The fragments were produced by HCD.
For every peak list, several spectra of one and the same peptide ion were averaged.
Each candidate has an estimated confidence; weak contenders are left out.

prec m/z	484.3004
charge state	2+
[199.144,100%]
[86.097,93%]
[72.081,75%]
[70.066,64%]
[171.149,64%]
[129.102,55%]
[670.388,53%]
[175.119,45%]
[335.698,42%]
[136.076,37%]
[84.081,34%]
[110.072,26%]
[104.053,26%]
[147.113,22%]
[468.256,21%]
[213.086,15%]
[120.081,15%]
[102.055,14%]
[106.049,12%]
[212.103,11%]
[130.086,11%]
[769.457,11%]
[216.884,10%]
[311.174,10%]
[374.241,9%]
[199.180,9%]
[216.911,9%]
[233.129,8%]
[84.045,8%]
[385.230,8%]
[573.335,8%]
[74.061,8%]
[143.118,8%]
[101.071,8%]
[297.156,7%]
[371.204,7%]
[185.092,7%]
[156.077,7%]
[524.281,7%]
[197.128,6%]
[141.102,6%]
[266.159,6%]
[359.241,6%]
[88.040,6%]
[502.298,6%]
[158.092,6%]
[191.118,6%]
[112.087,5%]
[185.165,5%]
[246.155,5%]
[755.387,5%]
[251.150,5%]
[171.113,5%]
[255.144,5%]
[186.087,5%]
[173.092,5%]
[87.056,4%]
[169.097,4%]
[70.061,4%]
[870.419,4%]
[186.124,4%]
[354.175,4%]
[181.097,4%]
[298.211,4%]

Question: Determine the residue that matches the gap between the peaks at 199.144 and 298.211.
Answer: Gap: 99.067 | Match: valine (V) | Residue mass: 99.068

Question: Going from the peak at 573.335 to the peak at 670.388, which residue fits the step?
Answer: Here the gap is 97.053, a match for proline (P) with its residue mass of 97.053.

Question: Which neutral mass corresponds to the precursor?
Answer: 966.586 Da = 2 × (m/z − 1.00728).

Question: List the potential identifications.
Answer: VVVPAQGK(+42.01)K, 0.99

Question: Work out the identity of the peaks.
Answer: 70.066 -> imm. P, 72.081 -> imm. V, 84.045 -> imm. Q-NH3, 84.081 -> imm. K-NH3, 101.071 -> imm. Q, 129.102 -> y1-H2O+, 130.086 -> y1-NH3+, 141.102 -> int. PA-CO, 143.118 -> imm. K(ac), 147.113 -> y1+, 158.092 -> int. QG-CO, 169.097 -> int. PA, 171.149 -> a2+, 186.087 -> int. QG, 197.128 -> int. VP, 199.144 -> b2+, 297.156 -> int. PAQ, 298.211 -> b3+, 335.698 -> y6++, 354.175 -> int. PAQG, 374.241 -> y3+, 385.230 -> y7++, 502.298 -> y4+, 524.281 -> int. PAQGK(+42.01), 573.335 -> y5+, 670.388 -> y6+, 769.457 -> y7+

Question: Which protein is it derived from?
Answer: Isocitrate dehydrogenase [NADP] (icd, P08200), residues 5 to 13.